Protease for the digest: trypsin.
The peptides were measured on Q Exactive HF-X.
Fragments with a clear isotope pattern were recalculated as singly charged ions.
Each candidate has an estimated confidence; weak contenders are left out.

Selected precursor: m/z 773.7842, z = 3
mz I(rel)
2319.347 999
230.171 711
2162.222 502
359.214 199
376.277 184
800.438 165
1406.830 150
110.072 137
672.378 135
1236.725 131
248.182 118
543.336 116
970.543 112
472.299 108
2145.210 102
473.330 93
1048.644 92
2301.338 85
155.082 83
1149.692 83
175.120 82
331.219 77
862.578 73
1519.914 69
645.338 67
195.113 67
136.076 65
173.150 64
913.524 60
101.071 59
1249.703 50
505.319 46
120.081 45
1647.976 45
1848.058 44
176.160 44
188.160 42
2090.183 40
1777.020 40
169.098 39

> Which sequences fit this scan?
(+229.16)-ELAEQLGLSTGEK(+229.16)EK(+229.16) (secure)

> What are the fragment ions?
* 376.28 = y1
* 505.32 = y2
* 862.58 = y3
* 1048.64 = y5
* 1149.69 = y6
* 1236.73 = y7
* 1406.83 = y9
* 1519.91 = y10
* 1647.98 = y11
* 1777.02 = y12
* 1848.06 = y13
* 359.21 = b1
* 472.30 = b2
* 543.34 = b3
* 672.38 = b4
* 800.44 = b5
* 913.52 = b6
* 970.54 = b7
* 331.22 = a1
* 2319.35 = parent
* 101.07 = imm. Q
* 230.17 = intact tag

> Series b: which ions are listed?
b1, b2, b3, b4, b5, b6 and b7.

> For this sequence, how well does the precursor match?
Using the theoretical m/z of 773.7840, one obtains an error of +0.3 ppm.

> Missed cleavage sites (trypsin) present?
The missed-cleavage count is 1, with no cut after K13.

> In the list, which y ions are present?
y1, y2, y3, y5, y6, y7, y9, y10, y11, y12 and y13.